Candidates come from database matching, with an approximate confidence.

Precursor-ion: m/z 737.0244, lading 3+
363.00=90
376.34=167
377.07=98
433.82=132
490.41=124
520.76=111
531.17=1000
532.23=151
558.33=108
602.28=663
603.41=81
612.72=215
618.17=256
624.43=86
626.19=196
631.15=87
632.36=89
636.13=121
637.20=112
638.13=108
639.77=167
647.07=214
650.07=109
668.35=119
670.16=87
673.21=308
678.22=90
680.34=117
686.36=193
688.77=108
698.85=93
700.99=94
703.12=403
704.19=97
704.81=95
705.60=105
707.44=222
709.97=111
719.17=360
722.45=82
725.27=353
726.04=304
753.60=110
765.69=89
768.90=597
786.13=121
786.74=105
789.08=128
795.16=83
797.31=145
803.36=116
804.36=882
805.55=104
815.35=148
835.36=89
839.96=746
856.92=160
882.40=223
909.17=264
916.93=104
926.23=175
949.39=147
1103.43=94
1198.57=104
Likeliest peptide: (+229.16)-DFGWFFGSSYLAAPN(+0.98)GSR
Assignment confidence: 0.85
Alternative assignments: none close
Modified residues: a TMT 6/10/11-plex tag on the N-terminus and deamidation on N15 | Elemental formula: C101[13C]4H142N23[15N]O29 | Monoisotopic mass: 2208.0479 Da | Error: +1.6 ppm | Precursor neutral mass: 2208.051 Da | Order not fixed by the main ion series: D1-F5, F6-S9, Y10-L11, P14-R18
Fragment matches: y5 531.17, y6 602.28, y7 673.21, y9 949.39, b5 882.40, b11^2 768.90, b12^2 804.36, b13^2 839.96, y5 M+1 532.23, y6 M+1 603.41

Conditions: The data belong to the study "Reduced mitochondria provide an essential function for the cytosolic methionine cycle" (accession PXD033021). The sample was sourced from Paratrimastix pyriformis. Recorded for this sample: material: cells; tmt channels: differential centrifugation subcellular fractions (LOPIT). Peptides were generated by digestion with trypsin. Fragmentation by CID; spectra measured on Orbitrap Fusion. Low-resolution MS/MS; allow 0.5 m/z on fragment masses.